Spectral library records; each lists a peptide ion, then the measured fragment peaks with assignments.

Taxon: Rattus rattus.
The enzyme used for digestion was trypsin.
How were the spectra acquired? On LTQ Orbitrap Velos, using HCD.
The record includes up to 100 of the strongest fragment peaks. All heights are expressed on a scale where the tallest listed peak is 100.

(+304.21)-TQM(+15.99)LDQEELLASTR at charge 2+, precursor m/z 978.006
388.246 100%
175.119 86% (y1)
444.583 72%
201.184 70%
445.120 57%
660.404 55% (y6)
534.316 54% (b2)
1046.548 52% (y9)
406.257 48% (b1)
434.236 48% (y4)
362.231 47%
444.917 44%
789.448 40% (y7)
203.184 39%
617.353 34% (b3-CH4SO)
547.320 32% (y5)
158.092 31% (y1-NH3)
363.199 30% (y3)
259.140 26% (y2-NH3)
1029.529 26% (y9-NH3)
316.133 26%
143.101 26%
145.102 26%
205.190 25%
276.167 25% (y2)
516.305 25% (b2-H2O)
845.464 23% (b5-CH4SO)
141.094 21%
205.101 21%
147.109 20%
244.093 20%
387.150 19% (internal QEE)
346.172 19% (y3-NH3)
258.108 17%
241.082 16%
219.195 16%
1028.540 16% (y9-H2O)
918.492 16% (y8)
506.320 16% (a2)
972.504 16%
163.111 14%
259.092 14%
139.087 14%
502.179 14% (internal DQEE)
370.124 13%
429.089 13%
161.111 13%
417.210 13% (y4-NH3)
1161.578 13% (y10)
373.134 13% (internal DQE)
423.282 13%
305.210 12% (intact tag)
159.104 12%
730.438 12% (b4-CH4SO)
681.353 11% (b3)
195.077 11%
230.113 11%
314.126 11%
189.087 11%
483.208 11%
369.141 10% (internal QEE-H2O)
328.162 10%
221.194 10%
243.134 10%
112.087 10% (immonium R-NH3)
356.108 10%
405.275 9%
372.178 9% (internal EEL)
399.168 9%
288.138 9%
149.116 9%
241.130 9%
101.071 9% (immonium Q)
272.106 9%
322.236 8%
378.263 8% (a1)
485.150 8%
482.223 8%
312.155 8%
423.187 8%
490.288 8%
615.263 8%
313.150 8%
440.213 7%
203.094 7%
227.175 7%
199.180 7%
212.103 7%
144.083 7%
599.344 7%
530.293 7% (y5-NH3)
357.177 7% (internal LDQ)
304.226 7%
500.235 7% (internal QEEL)
240.098 6%
312.118 6%
197.129 6%
680.288 6%
569.254 6%
165.118 6%
Conf.: high